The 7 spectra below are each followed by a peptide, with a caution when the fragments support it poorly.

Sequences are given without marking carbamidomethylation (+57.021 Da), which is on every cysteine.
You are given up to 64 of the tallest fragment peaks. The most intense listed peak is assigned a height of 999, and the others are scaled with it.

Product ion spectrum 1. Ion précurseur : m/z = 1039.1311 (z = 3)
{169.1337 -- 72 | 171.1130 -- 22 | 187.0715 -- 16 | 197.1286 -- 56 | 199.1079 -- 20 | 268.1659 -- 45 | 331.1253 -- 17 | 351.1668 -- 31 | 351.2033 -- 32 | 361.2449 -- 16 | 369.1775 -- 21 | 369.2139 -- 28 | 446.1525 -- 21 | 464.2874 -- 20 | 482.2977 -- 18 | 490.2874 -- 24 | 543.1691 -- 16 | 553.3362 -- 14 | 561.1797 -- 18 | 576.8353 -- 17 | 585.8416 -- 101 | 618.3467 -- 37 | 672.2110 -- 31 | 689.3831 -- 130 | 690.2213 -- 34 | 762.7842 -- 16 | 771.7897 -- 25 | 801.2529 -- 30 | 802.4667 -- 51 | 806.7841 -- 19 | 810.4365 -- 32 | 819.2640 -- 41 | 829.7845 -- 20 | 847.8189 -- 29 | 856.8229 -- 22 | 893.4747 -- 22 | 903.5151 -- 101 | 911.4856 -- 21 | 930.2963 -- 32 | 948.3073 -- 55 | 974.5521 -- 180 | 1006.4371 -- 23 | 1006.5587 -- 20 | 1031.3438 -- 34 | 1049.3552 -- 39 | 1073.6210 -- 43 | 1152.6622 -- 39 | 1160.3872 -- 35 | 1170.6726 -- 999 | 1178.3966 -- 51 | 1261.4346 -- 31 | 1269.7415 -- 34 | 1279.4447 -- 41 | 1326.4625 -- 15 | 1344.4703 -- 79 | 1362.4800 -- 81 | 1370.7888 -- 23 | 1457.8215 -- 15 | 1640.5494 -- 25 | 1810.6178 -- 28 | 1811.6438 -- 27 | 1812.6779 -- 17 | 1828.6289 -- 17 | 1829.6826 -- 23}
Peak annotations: 361.2449 is y3 | 490.2874 is y4 | 618.3467 is y5 | 689.3831 is y6 | 802.4667 is y7 | 903.5151 is y8 | 974.5521 is y9 | 1073.6210 is y10 | 1170.6726 is y11 | 585.8416 is y11++ | 1269.7415 is y12 | 1370.7888 is y13 | 1457.8215 is y14 | 331.1253 is b4 | 446.1525 is b5 | 561.1797 is b6 | 690.2213 is b7 | 819.2640 is b8 | 948.3073 is b9 | 1049.3552 is b10 | 1178.3966 is b11 | 1279.4447 is b12 | 1152.6622 is y11-H2O | 576.8353 is y11-H2O++ | 543.1691 is b6-H2O | 672.2110 is b7-H2O | 801.2529 is b8-H2O | 930.2963 is b9-H2O | 1031.3438 is b10-H2O | 1160.3872 is b11-H2O | 1261.4346 is b12-H2O | 1362.4800 is b13-H3PO4 | 1640.5494 is b15-H2O | 1828.6289 is b17-H2O | 169.1337 is internal VP-CO | 171.1130 is internal VA | 187.0715 is internal GE | 197.1286 is internal VP | 199.1079 is internal PT | 268.1659 is internal PVA | 369.2139 is internal PVAT | 482.2977 is internal PVATI | 553.3362 is internal PVATIA
Rank 1: GSGEDDEEETETT[+79.9663]PTSTVPVATIAQETLK
Probability: 0.85
Other candidates: GSGEDDEEETETTPT[+79.9663]STVPVATIAQETLK, 0.05
Localization is not certain.
Modifications: phosphorylation on T13; Bonds covered: 21 of 28; Order taken from the database: G1-E4, T13-T15, T27-K29

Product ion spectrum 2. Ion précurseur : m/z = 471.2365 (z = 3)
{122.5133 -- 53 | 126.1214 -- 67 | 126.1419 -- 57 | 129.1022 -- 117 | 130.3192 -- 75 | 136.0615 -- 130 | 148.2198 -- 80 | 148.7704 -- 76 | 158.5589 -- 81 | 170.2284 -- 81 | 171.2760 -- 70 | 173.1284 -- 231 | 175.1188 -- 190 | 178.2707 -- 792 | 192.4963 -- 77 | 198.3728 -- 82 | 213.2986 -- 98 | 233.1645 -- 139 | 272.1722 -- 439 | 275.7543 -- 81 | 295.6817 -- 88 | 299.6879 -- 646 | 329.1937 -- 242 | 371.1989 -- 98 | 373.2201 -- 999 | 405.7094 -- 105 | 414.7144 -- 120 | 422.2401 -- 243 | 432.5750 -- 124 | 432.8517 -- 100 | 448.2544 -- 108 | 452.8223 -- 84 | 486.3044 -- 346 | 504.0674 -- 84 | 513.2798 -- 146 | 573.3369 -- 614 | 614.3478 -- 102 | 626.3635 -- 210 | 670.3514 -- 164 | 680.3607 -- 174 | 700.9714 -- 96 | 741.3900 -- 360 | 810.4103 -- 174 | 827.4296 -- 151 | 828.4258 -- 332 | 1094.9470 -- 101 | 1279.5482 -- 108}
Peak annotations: 175.1188 is y1 | 272.1722 is y2 | 373.2201 is y3 | 486.3044 is y4 | 573.3369 is y5 | 670.3514 is y6-H2O | 513.2798 is b5-H3PO4 | 626.3635 is b6-H3PO4 | 741.3900 is b7-H3PO4 | 371.1989 is b7-H3PO4++ | 828.4258 is b8-H3PO4 | 414.7144 is b8-H3PO4++
Rank 1: SSRLS[+79.9663]LDSITPR
Probability: 0.45
Other candidates: S[+79.9663]SRLSLDSITPR, 0.40; SS[+79.9663]RLSLDSITPR, 0.15
Localization is not certain.

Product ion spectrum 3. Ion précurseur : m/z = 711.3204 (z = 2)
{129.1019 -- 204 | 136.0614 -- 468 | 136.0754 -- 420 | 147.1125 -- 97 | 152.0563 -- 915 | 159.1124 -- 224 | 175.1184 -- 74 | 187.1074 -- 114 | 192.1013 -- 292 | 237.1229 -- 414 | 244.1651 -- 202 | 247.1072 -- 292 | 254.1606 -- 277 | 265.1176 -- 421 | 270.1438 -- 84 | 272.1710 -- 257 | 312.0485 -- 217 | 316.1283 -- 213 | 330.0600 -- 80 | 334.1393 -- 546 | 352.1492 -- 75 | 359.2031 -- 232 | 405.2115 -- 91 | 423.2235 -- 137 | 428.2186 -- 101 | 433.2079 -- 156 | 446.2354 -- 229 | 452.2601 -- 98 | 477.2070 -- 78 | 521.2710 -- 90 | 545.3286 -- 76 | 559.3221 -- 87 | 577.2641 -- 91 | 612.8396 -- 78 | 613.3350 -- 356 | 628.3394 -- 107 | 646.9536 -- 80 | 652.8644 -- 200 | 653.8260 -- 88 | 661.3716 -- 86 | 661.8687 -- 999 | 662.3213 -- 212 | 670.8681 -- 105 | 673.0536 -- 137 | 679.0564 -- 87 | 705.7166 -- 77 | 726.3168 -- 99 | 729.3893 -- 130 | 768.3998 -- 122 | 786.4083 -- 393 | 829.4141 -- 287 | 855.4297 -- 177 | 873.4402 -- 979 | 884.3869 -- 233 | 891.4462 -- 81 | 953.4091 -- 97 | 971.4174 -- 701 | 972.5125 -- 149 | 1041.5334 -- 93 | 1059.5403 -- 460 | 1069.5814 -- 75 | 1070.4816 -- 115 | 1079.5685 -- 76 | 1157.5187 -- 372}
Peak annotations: 175.1184 is y1 | 272.1710 is y2 | 359.2031 is y3 | 446.2354 is y4 | 559.3221 is y5 | 726.3168 is y6 | 884.3869 is y8 | 971.4174 is y9 | 1070.4816 is y10 | 1157.5187 is y11 | 265.1176 is b2 | 352.1492 is b3 | 254.1606 is y2-H2O | 428.2186 is y4-H2O | 628.3394 is y6-H3PO4 | 729.3893 is y7-H3PO4 | 786.4083 is y8-H3PO4 | 873.4402 is y9-H3PO4 | 953.4091 is y9-H2O | 477.2070 is y9-H2O++ | 972.5125 is y10-H3PO4 | 1059.5403 is y11-H3PO4 | 247.1072 is b2-H2O | 334.1393 is b3-H2O | 433.2079 is b4-H2O | 577.2641 is b6-H2O | 237.1229 is a2 | 159.1124 is internal SV-CO | 187.1074 is internal SV | 136.0754 is Imm-Y
Rank 1: YTSVSGTS[+79.9663]LSSPR
Probability: 0.95
Other candidates: none
Modifications: phosphorylation on S8; Bonds covered: 10 of 12; Order taken from the database: Y1-T2, G6-T7

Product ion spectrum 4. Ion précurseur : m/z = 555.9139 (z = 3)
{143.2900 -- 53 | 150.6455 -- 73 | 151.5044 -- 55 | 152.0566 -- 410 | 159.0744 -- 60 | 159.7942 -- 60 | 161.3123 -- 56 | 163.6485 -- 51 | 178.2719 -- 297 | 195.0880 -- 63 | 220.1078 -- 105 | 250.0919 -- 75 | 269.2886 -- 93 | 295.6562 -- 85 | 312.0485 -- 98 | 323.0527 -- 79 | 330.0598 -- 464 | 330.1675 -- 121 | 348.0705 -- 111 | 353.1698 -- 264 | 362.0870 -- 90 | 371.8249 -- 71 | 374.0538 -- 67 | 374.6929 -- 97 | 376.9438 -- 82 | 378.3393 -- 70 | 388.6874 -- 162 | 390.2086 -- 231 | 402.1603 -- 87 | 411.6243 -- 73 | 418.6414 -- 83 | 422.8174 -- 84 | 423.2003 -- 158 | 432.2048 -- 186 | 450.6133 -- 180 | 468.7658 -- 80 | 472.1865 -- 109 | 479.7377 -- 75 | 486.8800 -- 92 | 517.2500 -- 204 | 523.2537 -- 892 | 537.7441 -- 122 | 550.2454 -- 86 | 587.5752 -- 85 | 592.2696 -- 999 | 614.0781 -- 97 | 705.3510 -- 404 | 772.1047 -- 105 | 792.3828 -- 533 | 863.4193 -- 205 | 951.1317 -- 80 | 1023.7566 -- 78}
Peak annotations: 390.2086 is y3 | 592.2696 is y5 | 705.3510 is y6 | 353.1698 is y6++ | 792.3828 is y7 | 863.4193 is y8 | 432.2048 is y8++ | 195.0880 is b2 | 402.1603 is b7++ | 537.7441 is b10++ | 423.2003 is y8-H2O++ | 295.6562 is b6-H3PO4++ | 388.6874 is b8-H3PO4++ | 472.1865 is b9-H2O++ | 523.2537 is prec-H3PO4+++ | 550.2454 is prec-NH3+++ | 159.0744 is internal AS
Rank 1: HGKT[+79.9663]PSDASISDQSR
Probability: 0.70
Other candidates: HGKTPS[+79.9663]DASISDQSR, 0.30
Localization is not certain.

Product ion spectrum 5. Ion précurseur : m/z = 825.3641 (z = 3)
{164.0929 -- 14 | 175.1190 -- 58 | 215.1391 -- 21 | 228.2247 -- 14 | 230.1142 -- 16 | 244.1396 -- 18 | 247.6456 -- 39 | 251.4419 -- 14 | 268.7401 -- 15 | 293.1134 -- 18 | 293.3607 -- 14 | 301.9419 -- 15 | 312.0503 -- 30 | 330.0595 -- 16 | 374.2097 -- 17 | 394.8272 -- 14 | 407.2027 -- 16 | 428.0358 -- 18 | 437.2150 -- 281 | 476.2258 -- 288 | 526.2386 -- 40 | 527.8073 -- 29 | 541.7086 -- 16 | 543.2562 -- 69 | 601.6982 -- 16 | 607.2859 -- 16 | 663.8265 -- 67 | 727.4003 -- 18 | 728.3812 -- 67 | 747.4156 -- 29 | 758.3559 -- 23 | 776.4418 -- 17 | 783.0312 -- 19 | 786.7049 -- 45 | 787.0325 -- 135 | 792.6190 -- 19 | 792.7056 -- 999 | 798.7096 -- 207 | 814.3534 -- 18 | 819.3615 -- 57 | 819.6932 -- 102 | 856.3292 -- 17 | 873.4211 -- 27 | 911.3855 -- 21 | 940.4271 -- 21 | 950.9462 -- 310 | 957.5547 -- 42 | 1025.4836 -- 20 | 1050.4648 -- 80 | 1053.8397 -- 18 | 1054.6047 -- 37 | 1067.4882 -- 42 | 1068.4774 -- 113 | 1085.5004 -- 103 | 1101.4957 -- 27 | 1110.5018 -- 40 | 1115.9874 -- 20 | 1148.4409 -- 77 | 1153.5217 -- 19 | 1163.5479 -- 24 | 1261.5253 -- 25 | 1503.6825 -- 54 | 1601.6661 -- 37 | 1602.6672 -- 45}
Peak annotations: 175.1190 is y1 | 247.6456 is y3++ | 873.4211 is y6 | 437.2150 is y6++ | 1085.5004 is y8 | 543.2562 is y8++ | 607.2859 is y9++ | 663.8265 is y10++ | 950.9462 is y15++ | 244.1396 is b2 | 407.2027 is b3 | 856.3292 is b7 | 1148.4409 is b9 | 1261.5253 is b10 | 1601.6661 is b13 | 1067.4882 is y8-H2O | 1068.4774 is y8-NH3 | 1110.5018 is y18-H3PO4++ | 476.2258 is b4-H3PO4 | 758.3559 is b7-H3PO4 | 1050.4648 is b9-H3PO4 | 1163.5479 is b10-H3PO4 | 1503.6825 is b13-H3PO4 | 1101.4957 is b18-H3PO4++ | 792.7056 is prec-H3PO4+++ | 819.3615 is prec-H2O+++ | 819.6932 is prec-NH3+++ | 293.1134 is internal YE | 1602.6672 is b13 isotope
Rank 1: RSYS[+79.9663]PNAYEIQPDYSEYRR
Probability: 0.99
Other candidates: none
Modifications: phosphorylation on S4; Bonds covered: 10 of 18; Order taken from the database: R1-S2, P5-A7, Y8-E9, P12-D13, Y14-E16, Y17-R18

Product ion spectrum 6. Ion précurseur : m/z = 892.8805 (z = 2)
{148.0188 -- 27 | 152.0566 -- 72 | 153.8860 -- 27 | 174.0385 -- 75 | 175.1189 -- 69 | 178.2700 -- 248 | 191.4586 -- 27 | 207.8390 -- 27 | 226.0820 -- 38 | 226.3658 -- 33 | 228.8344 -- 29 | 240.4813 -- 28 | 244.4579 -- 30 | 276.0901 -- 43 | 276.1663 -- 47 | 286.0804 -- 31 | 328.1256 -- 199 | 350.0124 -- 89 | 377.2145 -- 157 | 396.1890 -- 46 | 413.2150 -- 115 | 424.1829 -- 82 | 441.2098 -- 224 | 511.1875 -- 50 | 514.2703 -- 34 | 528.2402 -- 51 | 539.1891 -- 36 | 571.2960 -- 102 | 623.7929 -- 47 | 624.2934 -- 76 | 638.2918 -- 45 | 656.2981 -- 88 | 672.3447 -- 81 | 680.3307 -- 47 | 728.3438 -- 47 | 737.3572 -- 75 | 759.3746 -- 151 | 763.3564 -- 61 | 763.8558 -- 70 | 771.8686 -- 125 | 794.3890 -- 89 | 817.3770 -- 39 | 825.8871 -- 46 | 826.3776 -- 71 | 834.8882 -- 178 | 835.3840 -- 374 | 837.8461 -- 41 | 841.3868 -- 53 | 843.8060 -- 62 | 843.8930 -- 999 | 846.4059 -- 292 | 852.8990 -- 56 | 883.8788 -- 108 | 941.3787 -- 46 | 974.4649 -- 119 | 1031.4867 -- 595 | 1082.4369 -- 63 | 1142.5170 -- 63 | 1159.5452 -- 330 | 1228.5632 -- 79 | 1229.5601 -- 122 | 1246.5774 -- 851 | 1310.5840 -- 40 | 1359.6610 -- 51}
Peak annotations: 175.1189 is y1 | 276.1663 is y2 | 377.2145 is y3 | 514.2703 is y4 | 571.2960 is y5 | 672.3447 is y6 | 759.3746 is y7 | 846.4059 is y8 | 974.4649 is y9 | 1031.4867 is y10 | 1159.5452 is y11 | 1246.5774 is y12 | 623.7929 is y12++ | 1359.6610 is y13 | 680.3307 is y13++ | 737.3572 is y14++ | 539.1891 is b5 | 1142.5170 is y11-NH3 | 1228.5632 is y12-H2O | 1229.5601 is y12-NH3 | 728.3438 is y14-H2O++ | 771.8686 is y15-H3PO4++ | 328.1256 is b4-H3PO4 | 441.2098 is b5-H3PO4 | 528.2402 is b6-H3PO4 | 656.2981 is b7-H3PO4 | 841.3868 is b9-H3PO4 | 1310.5840 is b14-H3PO4 | 511.1875 is a5 | 843.8930 is prec-H3PO4++ | 883.8788 is prec-H2O++
Rank 1: SGS[+79.9663]NISQGQSSTGHTTR
Probability: 0.85
Other candidates: S[+79.9663]GSNISQGQSSTGHTTR, 0.15
Localization is not certain.
Modifications: phosphorylation on S3; Bonds covered: 14 of 16; Order taken from the database: S1-S3

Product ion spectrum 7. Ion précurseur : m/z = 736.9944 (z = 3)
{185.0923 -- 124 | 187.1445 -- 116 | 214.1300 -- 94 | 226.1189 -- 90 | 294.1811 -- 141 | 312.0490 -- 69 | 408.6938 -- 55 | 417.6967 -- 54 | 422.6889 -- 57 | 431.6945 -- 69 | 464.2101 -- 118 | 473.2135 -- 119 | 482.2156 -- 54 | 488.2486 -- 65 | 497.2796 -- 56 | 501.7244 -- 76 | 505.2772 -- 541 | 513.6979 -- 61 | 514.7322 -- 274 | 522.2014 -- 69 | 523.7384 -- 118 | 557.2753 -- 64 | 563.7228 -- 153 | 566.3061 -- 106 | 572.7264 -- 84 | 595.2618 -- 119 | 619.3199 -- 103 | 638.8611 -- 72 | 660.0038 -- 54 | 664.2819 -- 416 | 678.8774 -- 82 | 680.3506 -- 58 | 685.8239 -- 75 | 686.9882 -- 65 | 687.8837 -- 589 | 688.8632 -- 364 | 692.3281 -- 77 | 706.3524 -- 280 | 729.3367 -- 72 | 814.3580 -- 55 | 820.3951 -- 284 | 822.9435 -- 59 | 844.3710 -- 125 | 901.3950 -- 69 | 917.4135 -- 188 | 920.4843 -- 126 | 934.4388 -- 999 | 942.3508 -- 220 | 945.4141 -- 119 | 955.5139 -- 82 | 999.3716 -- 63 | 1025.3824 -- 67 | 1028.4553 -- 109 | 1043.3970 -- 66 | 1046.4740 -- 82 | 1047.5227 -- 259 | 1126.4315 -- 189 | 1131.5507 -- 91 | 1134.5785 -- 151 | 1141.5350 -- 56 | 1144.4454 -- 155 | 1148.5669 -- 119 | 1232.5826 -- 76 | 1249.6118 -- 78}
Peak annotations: 294.1811 is y2 | 505.2772 is y4 | 619.3199 is y5 | 706.3524 is y6 | 820.3951 is y7 | 934.4388 is y8 | 1047.5227 is y9 | 1148.5669 is y10 | 1249.6118 is y11 | 214.1300 is b2 | 595.2618 is b5 | 488.2486 is y4-NH3 | 917.4135 is y8-NH3 | 1131.5507 is y10-NH3 | 1232.5826 is y11-NH3 | 497.2796 is b5-H3PO4 | 664.2819 is b6-H3PO4 | 942.3508 is b8-H2O | 431.6945 is b8-H3PO4++ | 1043.3970 is b9-H2O | 482.2156 is b9-H3PO4++ | 522.2014 is b9-H2O++ | 1144.4454 is b10-H2O | 572.7264 is b10-H2O++ | 473.2135 is internal NPNF
Rank 1: RGS[+79.9663]TIS[+79.9663]PTTTINNSNPNFK
Probability: 0.70
Other candidates: RGST[+79.9663]IS[+79.9663]PTTTINNSNPNFK, 0.30
Localization is not certain.

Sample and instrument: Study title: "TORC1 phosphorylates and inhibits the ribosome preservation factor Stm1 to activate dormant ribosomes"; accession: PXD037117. The study covers Saccharomyces cerevisiae and Homo sapiens. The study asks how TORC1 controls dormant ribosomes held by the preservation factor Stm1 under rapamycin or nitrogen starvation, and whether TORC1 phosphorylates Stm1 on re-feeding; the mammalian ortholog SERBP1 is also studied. Instrument for these spectra: Orbitrap Fusion Lumos.